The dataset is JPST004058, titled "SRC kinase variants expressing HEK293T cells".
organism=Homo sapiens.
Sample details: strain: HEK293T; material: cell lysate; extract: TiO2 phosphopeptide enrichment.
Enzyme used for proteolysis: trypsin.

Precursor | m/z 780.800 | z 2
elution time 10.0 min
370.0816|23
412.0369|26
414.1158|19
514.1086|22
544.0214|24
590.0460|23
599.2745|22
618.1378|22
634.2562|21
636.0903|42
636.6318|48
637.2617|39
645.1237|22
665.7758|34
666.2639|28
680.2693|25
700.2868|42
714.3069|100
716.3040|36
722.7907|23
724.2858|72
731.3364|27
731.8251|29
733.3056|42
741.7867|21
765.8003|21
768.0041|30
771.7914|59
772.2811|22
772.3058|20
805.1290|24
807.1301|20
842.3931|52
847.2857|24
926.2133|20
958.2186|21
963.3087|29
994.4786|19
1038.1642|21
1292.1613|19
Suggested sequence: DDGY(ph)STKDSYSSR (prob. 90%); alternatively DDGYS(ph)TKDSYSSR (prob. 5%)
The fragments leave the site open.
Mods: phosphorylation on Y4 | Calculated monoisotopic mass: 1559.5777 Da | Explained intensity: 30% | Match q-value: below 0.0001 | Neutral mass: 1559.585 Da
Explained peaks (top candidate):
ion	m/z
y5	599.2745
b5	618.1378
y10++	637.2617
y11++	665.7758
y6	714.3069
p-H2O++	771.7914
p-NH3++	772.2811
y7	842.3931
b7	847.2857